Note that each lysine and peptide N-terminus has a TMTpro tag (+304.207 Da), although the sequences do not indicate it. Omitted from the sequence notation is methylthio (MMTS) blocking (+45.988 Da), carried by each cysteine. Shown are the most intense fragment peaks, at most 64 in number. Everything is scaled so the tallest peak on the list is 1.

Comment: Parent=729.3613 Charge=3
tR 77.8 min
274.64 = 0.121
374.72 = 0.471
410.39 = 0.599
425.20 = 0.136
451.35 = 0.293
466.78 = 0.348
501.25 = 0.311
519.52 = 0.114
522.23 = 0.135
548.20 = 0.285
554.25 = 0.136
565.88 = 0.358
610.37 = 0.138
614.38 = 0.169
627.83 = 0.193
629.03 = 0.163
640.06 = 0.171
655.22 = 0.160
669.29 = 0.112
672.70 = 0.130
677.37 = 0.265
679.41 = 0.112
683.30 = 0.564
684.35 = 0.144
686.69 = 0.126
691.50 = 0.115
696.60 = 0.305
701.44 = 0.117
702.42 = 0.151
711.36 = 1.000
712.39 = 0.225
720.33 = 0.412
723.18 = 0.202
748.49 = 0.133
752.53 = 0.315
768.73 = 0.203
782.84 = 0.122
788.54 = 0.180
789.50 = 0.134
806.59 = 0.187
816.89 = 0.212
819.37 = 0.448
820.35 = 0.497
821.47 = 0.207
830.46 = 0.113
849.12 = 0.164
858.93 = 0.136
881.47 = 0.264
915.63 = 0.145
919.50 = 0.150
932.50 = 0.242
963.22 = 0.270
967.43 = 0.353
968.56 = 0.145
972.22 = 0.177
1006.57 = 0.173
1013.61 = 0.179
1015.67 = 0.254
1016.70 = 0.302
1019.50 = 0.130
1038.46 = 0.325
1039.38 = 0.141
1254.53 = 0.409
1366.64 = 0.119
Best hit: SGVEAALSEAFHEEYSR (99%)
Modifications: only the fixed ones
Elemental formula: C89[13C]7H145N23[15N]2O33
Matched intensity: 53%
Cleavages seen: 14 of 16
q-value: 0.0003
Protein match: Isoform 2 of Ubiquitin carboxyl-terminal hydrolase 28 (USP28, Q96RU2-2)
Location: 760-776
Measured neutral mass: 2185.062 Da
Residues whose order the peaks leave open: S1-V3
Annotated peaks: 425.20 y3 +YSR, 554.25 y4 +E, 683.30 y5 +E, 820.35 y6 +H, 967.43 y7 +F, 1038.46 y8 +A, 1254.53 y10 +SE, 627.83 y10(2+), 720.33 y12(2+) +AL, 548.20 b3 +SGV, 677.37 b4 +E, 748.49 b5 +A, 374.72 b5(2+), 819.37 b6 +A, 932.50 b7 +L, 466.78 b7(2+), 1019.50 b8 +S, 610.37 b10(2+) +EA, 1366.64 b11 +F, 752.53 b12(2+) +H, 816.89 b13(2+) +E, 881.47 b14(2+) +E, 963.22 b15(2+) +Y, 1006.57 b16(2+) +S, 501.25 b8-H2O(2+), 565.88 b9-H2O(2+), 821.47 y6 13C, 968.56 y7 13C, 1039.38 y8 13C

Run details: The biological material was derived from Homo sapiens. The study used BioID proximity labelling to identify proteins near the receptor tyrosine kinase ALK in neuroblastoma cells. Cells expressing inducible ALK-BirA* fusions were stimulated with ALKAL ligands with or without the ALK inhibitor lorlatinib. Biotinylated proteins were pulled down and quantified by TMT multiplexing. The sample: strain: neuroblastoma cell line expressing inducible ALK-BirA*; material: cells; extract: streptavidin pull-down of biotinylated proteins. enzyme=trypsin. Mass spectrometer Orbitrap Fusion Lumos, fragmentation CID. Fragment tolerance: 0.5 m/z.